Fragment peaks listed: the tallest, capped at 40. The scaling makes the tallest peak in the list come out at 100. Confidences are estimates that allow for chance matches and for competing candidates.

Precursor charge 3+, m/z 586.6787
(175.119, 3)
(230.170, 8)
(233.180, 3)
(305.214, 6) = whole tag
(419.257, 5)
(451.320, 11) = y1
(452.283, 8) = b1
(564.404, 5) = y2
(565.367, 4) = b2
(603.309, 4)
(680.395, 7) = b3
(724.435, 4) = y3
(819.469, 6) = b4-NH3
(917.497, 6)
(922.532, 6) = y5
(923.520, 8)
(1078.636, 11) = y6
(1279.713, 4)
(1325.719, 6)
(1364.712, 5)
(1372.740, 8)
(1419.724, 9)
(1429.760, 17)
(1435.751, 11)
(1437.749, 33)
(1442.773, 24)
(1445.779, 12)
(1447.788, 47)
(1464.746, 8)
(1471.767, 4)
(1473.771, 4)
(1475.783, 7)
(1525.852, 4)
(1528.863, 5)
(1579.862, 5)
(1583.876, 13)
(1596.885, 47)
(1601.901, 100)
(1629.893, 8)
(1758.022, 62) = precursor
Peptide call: (tmtpro)-FIDRPTC(cam)LK(tmtpro) (prob. 90%)
Modified residues: a TMTpro tag on the N-terminus, carbamidomethylation on C7 and a TMTpro tag on K9
Monoisotopic mass: 1757.0155 Da
Error: -0.7 ppm
Species: Python bivittatus
Order not fixed by the main ion series: P5-T6

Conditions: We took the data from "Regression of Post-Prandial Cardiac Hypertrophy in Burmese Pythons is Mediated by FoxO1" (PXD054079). The biological source of the sample is Python bivittatus. Sample details: material: heart ventricle tissue; mixed: pooled feeding timepoints (TMT multiplex). Digestion: trypsin. The instrument was Q Exactive HF-X. The peak lists were processed by MaxQuant, which moves fragments of known charge to their 1+ m/z.